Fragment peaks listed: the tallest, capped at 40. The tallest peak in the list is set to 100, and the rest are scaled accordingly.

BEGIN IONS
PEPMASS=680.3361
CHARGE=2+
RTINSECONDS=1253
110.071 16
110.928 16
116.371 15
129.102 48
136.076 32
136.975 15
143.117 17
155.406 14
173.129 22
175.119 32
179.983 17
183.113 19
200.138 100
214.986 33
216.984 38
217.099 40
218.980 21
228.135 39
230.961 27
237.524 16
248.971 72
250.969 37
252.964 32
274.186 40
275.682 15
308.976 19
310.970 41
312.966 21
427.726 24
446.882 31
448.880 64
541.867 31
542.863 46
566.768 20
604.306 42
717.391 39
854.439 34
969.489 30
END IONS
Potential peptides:
* NIYDHLSNEVR	99%
Modifications: none
Calculated monoisotopic mass: 1358.6579 Da
Precursor error: -0.2 ppm
Observed mass: 1358.658 Da
Fragment annotation:
  175.119 y1 +R
  274.186 y2 +V
  604.306 y5 +SNE
  717.391 y6 +L
  854.439 y7 +H
  427.726 y7++
  969.489 y8 +D
  566.768 y9++ +Y
  228.135 b2 +NI
  200.138 a2
  110.071 immonium H
  136.076 immonium Y

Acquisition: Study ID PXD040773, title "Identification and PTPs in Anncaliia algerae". The sample originates from Anncaliia algerae. The protein sample was treated with trypsin for digestion. The instrument in this experiment was Q Exactive HF; ions were fragmented by HCD.